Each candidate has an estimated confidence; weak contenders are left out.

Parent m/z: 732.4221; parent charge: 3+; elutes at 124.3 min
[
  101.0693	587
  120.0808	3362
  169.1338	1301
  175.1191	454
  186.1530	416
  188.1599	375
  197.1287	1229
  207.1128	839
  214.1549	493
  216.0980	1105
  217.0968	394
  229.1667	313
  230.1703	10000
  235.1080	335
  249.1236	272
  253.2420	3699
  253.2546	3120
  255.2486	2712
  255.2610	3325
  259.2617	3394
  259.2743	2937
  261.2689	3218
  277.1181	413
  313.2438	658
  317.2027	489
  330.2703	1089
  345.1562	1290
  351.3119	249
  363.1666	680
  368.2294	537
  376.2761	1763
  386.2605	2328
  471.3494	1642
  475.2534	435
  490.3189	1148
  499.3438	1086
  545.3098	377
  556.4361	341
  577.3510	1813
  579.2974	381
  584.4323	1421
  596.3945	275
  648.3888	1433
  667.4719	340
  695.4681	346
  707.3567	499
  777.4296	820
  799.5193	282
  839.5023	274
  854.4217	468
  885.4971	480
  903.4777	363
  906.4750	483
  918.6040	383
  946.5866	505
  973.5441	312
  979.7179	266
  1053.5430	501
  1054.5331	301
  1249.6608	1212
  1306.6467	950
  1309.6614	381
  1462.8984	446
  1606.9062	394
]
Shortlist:
  FSQILK[+229.1629]PVFEEASNK[+229.1629] - 99%
Mods: a TMT 6/10/11-plex tag on K6 and a TMT 6/10/11-plex tag on K15 | Calculated monoisotopic mass: 2194.2403 Da | Precursor error: +1.9 ppm | Bonds covered: 10 of 14 | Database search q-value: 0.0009 | Protein match: Endoplasmic reticulum resident protein 44 (MGAL_10B003642, A0A8B6H228) | Residues whose order the peaks leave open: F1-S2, I4-K6, P7-V8
Ions assigned:
230.1703 whole tag
120.0808 imm(F)
577.3510 y3
376.2761 y1
648.3888 y4
584.4323 int(ILK[+229.1629])
345.1562 b3-H2O
1249.6608 y9
490.3189 y2
207.1128 a2
777.4296 y5
363.1666 b3
946.5866 b6
1053.5430 y7
906.4750 y6
217.0968 b2-H2O
918.6040 a6
667.4719 int(LK[+229.1629]PV)
235.1080 b2

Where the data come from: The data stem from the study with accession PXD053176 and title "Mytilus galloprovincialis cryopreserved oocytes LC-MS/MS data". Sample origin: Mytilus galloprovincialis. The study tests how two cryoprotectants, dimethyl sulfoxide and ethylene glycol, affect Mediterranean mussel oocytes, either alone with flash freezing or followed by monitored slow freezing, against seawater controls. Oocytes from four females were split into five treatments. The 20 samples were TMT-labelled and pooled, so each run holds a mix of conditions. Experimental condition: material: oocytes; multiplexed conditions: seawater control, DMSO 1.5 M, ethylene glycol 1.5 M, each cryoprotectant with flash freezing or monitored slow freezing; fraction: 6. The proteins underwent trypsin digestion. What were the spectra measured on? LTQ Orbitrap Elite.